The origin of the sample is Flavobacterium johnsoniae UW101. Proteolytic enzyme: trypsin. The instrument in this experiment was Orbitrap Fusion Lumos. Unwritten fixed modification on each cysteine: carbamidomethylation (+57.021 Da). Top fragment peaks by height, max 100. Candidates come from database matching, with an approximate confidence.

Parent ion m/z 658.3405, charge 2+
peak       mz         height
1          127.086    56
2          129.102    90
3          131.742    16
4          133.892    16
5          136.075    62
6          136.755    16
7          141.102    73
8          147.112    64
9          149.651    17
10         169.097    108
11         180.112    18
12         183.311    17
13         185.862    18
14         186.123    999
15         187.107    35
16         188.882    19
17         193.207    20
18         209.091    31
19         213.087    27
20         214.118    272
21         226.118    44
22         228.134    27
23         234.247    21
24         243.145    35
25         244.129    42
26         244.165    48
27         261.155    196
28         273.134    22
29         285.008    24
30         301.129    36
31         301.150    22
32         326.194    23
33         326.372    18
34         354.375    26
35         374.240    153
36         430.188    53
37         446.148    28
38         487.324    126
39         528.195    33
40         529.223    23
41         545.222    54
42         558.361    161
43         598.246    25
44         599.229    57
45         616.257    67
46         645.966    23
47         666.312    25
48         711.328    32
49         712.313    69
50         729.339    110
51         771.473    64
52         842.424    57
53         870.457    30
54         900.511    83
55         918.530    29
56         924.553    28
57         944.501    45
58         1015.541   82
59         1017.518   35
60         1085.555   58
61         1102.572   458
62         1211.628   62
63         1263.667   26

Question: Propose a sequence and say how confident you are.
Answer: NVSDENVALINK, probability 90%

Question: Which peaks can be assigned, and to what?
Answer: 147.112 (y1), 261.155 (y2), 374.240 (y3), 487.324 (y4), 558.361 (y5), 771.473 (y7), 900.511 (y8), 1015.541 (y9), 1102.572 (y10), 214.118 (b2), 301.150 (b3), 545.222 (b5), 129.102 (y1-18), 243.145 (y2-18), 244.129 (y2-17), 1085.555 (y10-17), 528.195 (b5-17), 186.123 (a2), 169.097 (internal-VS-18), 187.107 (internal-VS), 228.134 (internal-IN), 446.148 (internal-SDEN)

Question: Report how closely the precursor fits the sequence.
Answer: We calculate m/z 658.3462, so the error is -8.7 ppm.

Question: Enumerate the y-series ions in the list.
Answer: y1, y2, y3, y4, y5, y7, y8, y9 and y10.

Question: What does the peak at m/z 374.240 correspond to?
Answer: The peak at m/z 374.240 comes from y3, that is, the last 3 residues (INK), charge 1+.

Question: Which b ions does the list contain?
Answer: b2, b3 and b5.